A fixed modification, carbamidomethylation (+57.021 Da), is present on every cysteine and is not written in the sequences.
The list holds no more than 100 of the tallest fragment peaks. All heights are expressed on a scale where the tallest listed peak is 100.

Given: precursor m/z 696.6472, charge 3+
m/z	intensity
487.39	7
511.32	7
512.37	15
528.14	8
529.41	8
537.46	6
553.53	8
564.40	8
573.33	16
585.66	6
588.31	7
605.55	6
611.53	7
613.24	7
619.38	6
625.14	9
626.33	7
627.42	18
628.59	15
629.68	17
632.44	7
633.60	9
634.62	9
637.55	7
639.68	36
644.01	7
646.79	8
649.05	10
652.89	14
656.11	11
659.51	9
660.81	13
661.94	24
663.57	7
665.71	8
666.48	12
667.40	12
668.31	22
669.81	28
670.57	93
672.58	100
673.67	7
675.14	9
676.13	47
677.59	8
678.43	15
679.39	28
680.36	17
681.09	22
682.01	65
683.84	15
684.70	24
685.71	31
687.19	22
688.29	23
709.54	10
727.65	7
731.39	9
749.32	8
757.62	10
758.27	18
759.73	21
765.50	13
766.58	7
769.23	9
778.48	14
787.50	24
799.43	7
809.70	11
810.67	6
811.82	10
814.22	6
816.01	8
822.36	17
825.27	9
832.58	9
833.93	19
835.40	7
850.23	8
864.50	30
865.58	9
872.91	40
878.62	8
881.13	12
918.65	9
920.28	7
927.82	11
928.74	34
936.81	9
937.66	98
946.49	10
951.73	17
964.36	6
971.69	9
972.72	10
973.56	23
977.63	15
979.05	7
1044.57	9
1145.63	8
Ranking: unknown
Neutral mass: 2086.920 Da

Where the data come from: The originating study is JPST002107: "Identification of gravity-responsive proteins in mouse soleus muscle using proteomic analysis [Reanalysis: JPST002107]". The sample was prepared from Mus musculus. Recorded for this sample: strain: C57BL/6J; material: soleus muscle; treatment: hindlimb unloading. The enzyme used for digestion was trypsin. Mass spectrometer used: LTQ Orbitrap Elite. Fragment masses are of low resolution, good to about 0.5 m/z.